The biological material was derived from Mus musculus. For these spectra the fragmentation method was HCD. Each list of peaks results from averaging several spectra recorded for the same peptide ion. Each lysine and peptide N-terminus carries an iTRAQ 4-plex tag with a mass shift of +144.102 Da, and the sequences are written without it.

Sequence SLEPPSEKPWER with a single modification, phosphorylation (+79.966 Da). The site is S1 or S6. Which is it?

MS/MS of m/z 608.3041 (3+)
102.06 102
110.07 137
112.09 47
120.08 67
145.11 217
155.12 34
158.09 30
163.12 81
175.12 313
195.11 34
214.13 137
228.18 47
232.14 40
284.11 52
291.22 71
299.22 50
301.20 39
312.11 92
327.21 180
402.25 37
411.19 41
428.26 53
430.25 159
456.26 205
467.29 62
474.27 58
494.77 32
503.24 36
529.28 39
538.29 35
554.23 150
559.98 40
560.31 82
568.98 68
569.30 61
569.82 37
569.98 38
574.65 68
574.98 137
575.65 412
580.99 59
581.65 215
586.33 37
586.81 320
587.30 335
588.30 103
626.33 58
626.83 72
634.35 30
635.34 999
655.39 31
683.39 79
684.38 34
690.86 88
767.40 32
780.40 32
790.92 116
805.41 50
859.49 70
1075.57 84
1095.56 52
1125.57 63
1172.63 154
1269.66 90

y8++ at 586.81, y9++ at 635.34 and y8 at 1172.63 can be matched with the modification on S1, but not with it on S6. It is on S1, making the peptide S[Phospho]LEPPSEKPWER.

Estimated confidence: very high
Explained peaks: immonium E 102.06, immonium R-NH3 112.09, intact tag 145.11, y1-NH3 158.09, y1 175.12, internal-PP 195.11, a1 284.11, b1 312.11, b2-H3PO4 327.21, internal-EK 402.25, internal-EPPS 411.19, y5++ 430.25, b3-H3PO4 456.26, y6++ 494.77, y7-H2O++ 529.28, y7++ 538.29, b3 554.23, b8-H3PO4++ 569.82, parent-H3PO4+++ 575.65, internal-PSEK 586.33, y8++ 586.81, y4 587.30, y4 13C 588.30, y9-H2O++ 626.33, y9-NH3++ 626.83, y9++ 635.34, internal-PPSEK 683.39, y10-H2O++ 690.86, y5 859.49, y7 1075.57, y8 1172.63